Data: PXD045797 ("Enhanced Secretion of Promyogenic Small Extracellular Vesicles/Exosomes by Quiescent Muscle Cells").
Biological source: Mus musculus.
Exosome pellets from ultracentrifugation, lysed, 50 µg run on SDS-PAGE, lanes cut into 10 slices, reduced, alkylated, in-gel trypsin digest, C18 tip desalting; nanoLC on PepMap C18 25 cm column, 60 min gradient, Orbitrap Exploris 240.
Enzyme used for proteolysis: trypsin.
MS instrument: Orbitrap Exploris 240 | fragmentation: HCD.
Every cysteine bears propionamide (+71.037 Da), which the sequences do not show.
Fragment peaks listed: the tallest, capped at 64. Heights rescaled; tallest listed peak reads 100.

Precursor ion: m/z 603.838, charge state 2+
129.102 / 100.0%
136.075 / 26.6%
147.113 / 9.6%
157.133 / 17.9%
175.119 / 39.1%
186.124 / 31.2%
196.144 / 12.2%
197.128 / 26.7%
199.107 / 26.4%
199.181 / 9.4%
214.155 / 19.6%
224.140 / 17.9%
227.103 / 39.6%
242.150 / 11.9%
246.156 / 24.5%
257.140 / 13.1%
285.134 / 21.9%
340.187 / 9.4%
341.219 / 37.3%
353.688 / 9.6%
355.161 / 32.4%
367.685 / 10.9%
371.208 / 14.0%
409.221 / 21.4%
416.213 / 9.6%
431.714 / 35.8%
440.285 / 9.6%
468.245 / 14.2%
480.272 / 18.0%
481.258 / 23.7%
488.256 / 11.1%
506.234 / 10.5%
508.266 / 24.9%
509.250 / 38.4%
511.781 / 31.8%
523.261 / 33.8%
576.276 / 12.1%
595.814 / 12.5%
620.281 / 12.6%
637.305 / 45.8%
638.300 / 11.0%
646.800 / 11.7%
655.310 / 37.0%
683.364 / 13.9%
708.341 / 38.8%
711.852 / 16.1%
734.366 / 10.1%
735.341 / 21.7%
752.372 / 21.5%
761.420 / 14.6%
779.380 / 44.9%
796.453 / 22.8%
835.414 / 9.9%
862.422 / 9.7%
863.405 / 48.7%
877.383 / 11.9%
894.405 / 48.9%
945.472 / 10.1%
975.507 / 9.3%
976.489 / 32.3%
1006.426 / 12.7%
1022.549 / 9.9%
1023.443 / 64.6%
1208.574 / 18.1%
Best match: ALPELAGDVPPK (highly likely, 90%)
Modified residues: none
Elemental formula: C55H91N13O17
Intensity explained: 17%
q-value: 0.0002
Protein match: Vacuolar protein sorting-associated protein 37C (Vps37c, Q8R105)
Measured neutral mass: 1205.661 Da
Order not shown by the fragments: A1-L2, P3-E4, A6-D8
Peak annotations:
129.102  y1-H2O
147.113  y1
157.133  a2
341.219  y3
440.285  y4
511.781  y10^2+
683.364  y7
796.453  y8
1022.549  y10
Probably mixed in: QLFHPEQLITGKEDAANNYAR (4+, m/z 604.56): y1 175.119, b2 242.150, y2 246.156, y3 409.221, y4 523.261, y5 637.305, y6 708.341, b6 752.372, y7 779.380, y8 894.405, y9 1023.443